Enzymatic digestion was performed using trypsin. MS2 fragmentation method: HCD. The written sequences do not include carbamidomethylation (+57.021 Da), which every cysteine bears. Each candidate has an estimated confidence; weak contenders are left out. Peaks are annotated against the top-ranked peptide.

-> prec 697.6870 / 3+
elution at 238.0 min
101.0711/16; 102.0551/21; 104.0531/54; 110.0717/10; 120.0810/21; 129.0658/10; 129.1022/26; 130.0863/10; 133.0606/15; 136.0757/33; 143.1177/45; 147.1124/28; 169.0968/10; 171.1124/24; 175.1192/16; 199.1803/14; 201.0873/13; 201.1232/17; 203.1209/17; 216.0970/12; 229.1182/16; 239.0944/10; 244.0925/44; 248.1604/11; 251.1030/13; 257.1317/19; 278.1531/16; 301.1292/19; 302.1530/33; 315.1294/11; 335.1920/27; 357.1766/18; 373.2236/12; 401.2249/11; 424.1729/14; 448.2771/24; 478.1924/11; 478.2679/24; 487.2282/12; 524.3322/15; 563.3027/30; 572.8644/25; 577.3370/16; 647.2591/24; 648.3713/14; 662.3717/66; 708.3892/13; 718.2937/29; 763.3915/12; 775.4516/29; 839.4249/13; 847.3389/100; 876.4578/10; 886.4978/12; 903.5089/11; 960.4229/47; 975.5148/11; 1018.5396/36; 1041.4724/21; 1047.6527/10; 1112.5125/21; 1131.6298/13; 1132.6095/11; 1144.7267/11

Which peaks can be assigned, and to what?
| m/z | ion |
|---|---|
| 847.3389 | b7+ |
| 662.3717 | y6+ |
| 960.4229 | b8+ |
| 244.0925 | internal-DQ |
| 1018.5396 | y9+ |
| 136.0757 | imm Y |
| 563.3027 | y5+ |
| 718.2937 | b6+ |
| 775.4516 | y7+ |
| 147.1124 | y1+ |
| 335.1920 | y3+ |
| 129.1022 | y1-H2O+ |
| 647.2591 | b5+ |
| 448.2771 | y4+ |
| 102.0551 | imm E |
| 301.1292 | b2+ |
| 357.1766 | internal-LDQ |
| 201.1232 | internal-LS |
| 229.1182 | internal-LD |
| 101.0711 | imm Q |
| 424.1729 | b7++ |
| 1131.6298 | y10+ |
| 201.0873 | internal-AE |
| 251.1030 | internal-YS |
| 216.0970 | internal-DQ-CO |
| 487.2282 | b4+ |
| 315.1294 | b5-H2O++ |
| 903.5089 | y8+ |
| 248.1604 | y2+ |
| 130.0863 | y1-NH3+ |
| 110.0717 | imm H |

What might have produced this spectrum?
HYSVCAEILDQIVDLSTK
Reliability: 99%

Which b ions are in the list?
b2, b4, b5, b6, b7 and b8.

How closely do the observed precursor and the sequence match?
Calc. m/z 697.6857, error +1.8 ppm.

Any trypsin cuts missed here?
No missed cleavages.